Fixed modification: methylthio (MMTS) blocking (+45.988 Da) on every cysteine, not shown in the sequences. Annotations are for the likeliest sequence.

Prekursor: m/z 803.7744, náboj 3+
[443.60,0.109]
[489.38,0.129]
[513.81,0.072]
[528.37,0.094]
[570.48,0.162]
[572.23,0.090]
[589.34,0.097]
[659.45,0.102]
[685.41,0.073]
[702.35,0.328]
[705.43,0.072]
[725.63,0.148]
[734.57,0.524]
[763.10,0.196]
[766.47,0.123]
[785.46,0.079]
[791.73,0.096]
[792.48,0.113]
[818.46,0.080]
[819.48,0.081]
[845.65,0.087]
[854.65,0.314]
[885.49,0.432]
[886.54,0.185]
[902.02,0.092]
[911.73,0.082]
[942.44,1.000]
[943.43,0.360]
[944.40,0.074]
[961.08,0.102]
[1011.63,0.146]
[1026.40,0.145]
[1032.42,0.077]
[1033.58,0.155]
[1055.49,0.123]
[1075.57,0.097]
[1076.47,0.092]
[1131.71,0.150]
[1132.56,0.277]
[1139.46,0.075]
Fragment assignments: 489.38 y4 | 513.81 b9(2+) | 528.37 y10(2+) | 572.23 b5-NH3 | 589.34 b5 | 659.45 y6 | 685.41 b6-NH3 | 702.35 b6 | 725.63 b13-H2O(2+) | 734.57 b13(2+) | 763.10 b14(2+) | 845.65 y16-H2O(2+) | 854.65 y16(2+) | 885.49 y8 | 886.54 y8 isotope | 902.02 y17-H2O(2+) | 942.44 y9 | 943.43 y9 isotope | 961.08 b18(2+) | 1011.63 b19(2+) | 1026.40 b9 | 1055.49 y10 | 1075.57 b20(2+) or y20-H2O(2+) | 1139.46 b10
Sequence: QITDMLPNILSQLGPEGLTQLK, 90%
Mods: none | Explained intensity: 73% | Bonds covered: 10 of 21 | Order not fixed by the main ion series: Q1-M5, P7-I9, S11-Q12, P15-E16, G17-L18, Q20-K22

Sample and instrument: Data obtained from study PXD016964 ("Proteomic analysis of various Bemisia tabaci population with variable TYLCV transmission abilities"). The sample analysed here came from Bemisia tabaci. Recorded for this sample: material: whole adult insects; medium: cotton seedlings. Digestion of the proteins employed trypsin. The mass spectrometer was LTQ Orbitrap Velos. MS2 resolution: low (0.5 m/z tolerance).